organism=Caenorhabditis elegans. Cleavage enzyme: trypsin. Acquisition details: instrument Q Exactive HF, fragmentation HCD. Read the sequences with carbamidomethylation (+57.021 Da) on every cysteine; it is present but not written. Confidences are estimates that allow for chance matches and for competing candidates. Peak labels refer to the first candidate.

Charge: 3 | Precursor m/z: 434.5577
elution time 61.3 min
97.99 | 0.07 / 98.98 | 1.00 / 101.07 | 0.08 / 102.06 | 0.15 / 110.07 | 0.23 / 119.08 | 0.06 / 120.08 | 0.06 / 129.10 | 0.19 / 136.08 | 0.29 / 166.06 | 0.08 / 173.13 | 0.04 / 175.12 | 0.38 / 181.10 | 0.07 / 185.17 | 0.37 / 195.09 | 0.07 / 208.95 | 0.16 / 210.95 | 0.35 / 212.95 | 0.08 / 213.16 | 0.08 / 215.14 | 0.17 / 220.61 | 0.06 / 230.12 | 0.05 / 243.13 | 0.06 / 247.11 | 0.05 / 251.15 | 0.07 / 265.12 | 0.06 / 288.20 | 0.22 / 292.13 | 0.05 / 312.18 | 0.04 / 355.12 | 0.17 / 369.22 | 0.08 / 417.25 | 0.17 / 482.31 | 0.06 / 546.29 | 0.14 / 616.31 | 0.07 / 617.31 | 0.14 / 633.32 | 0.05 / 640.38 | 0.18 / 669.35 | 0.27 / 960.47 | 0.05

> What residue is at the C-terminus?
Arginine, symbol R.

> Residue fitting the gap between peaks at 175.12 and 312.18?
Observed 137.06, residue mass 137.06, matched to histidine (H).

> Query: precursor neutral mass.
The calculation (m/z − 1.00728) × 3 returns 1300.651 Da.

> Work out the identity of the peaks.
y1 at 175.12, y2 at 312.18, y5 at 669.35, y7 at 960.47, b2 at 213.16, b5 at 633.32, b5-NH3 at 616.31, a2 at 185.17, imm. Q at 101.07, imm. E at 102.06, imm. H at 110.07, imm. Y at 136.08

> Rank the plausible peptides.
VLEYQTQQHR
How sure: very strong
Lower-ranked matches: nothing close

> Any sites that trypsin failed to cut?
The peptide contains none.

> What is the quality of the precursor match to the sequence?
By calculation the m/z is 434.5581, which means an error of -0.9 ppm.